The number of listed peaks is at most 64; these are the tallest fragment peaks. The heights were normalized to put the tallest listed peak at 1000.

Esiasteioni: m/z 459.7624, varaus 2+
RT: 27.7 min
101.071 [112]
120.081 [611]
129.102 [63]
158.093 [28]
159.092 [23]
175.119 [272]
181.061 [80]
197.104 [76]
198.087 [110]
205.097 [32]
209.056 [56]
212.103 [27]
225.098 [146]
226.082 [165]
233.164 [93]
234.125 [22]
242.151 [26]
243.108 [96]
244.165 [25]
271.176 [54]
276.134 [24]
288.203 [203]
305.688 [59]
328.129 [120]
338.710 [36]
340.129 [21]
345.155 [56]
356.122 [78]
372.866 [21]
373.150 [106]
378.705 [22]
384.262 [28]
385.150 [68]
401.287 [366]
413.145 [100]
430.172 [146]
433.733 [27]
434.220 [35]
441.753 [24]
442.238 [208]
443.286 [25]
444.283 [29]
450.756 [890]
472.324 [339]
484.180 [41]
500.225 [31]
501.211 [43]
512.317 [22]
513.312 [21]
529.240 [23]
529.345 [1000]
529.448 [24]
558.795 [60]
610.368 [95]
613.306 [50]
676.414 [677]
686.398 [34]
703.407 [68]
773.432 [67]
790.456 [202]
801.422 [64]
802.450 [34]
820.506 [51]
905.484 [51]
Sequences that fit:
#1 QNFGALLR (prob. 99%)
Theoretical neutral mass: 917.5083 Da | Bonds covered: 7 of 7 | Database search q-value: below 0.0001 | Protein: NAD kinase (nadK, B2UQM1) | Residues: 272-279 | Protein's organism: Akkermansia muciniphila | Observed mass: 917.510 Da
Peak identities: 101.071 is a1, 120.081 is Imm-F, 158.093 is y1-NH3, 175.119 is y1, 205.097 is FG internal, 225.098 is b2-H2O, 226.082 is b2-NH3, 242.151 is GAL internal, 243.108 is b2, 271.176 is y2-NH3, 276.134 is FGA internal, 288.203 is y2, 338.710 is y6++, 373.150 is b3-NH3, 384.262 is y3-NH3, 401.287 is y3, 430.172 is b4-NH3, 450.756 is precursor-H2O++, 472.324 is y4, 500.225 is b5-H2O, 501.211 is b5-NH3, 512.317 is y5-NH3, 529.345 is y5, 613.306 is b6-H2O, 676.414 is y6, 773.432 is y7-NH3, 790.456 is y7

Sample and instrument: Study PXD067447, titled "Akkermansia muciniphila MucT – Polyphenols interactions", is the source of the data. Source organism: Akkermansia muciniphila ATCC BAA-835. Conditions of this sample: strain: MucT (ATCC BAA-835); material: cells; medium: basal medium; treatment: vehicle control; time: 21 h. Proteolysis: trypsin. The mass spectrometer used was Orbitrap Exploris 480, with HCD as the fragmentation method.